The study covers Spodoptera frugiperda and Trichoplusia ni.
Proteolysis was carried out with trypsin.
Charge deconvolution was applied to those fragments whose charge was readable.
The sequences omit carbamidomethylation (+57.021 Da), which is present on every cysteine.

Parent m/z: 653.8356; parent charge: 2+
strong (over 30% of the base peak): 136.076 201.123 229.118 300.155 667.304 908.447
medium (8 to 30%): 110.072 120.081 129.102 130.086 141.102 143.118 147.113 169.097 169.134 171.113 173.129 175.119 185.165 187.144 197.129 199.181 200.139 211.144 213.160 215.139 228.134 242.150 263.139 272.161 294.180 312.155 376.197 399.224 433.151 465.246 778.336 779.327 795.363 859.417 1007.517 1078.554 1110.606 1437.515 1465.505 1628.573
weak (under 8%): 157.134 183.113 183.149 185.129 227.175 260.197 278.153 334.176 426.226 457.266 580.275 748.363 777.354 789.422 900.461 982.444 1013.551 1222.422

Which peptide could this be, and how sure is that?
DIAVLQSDGNFK (99%)

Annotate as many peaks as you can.
147.113 y_1, 294.180 y_2, 465.246 y_4, 580.275 y_5, 667.304 y_6, 795.363 y_7, 908.447 y_8, 1007.517 y_9, 1078.554 y_10, 229.118 b_2, 300.155 b_3, 399.224 b_4, 129.102 y_1-H2O, 130.086 y_1-NH3, 777.354 y_7-H2O, 778.336 y_7-NH3, 201.123 a_2, 272.161 a_3, 143.118 AV-CO internal, 157.134 IA-CO internal, 171.113 AV internal, 185.129 IA internal, 185.165 VL-CO internal, 213.160 VL internal, 242.150 LQ internal, 120.081 imm F

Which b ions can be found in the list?
b2, b3 and b4.

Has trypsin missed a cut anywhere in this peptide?
Missed sites: 0.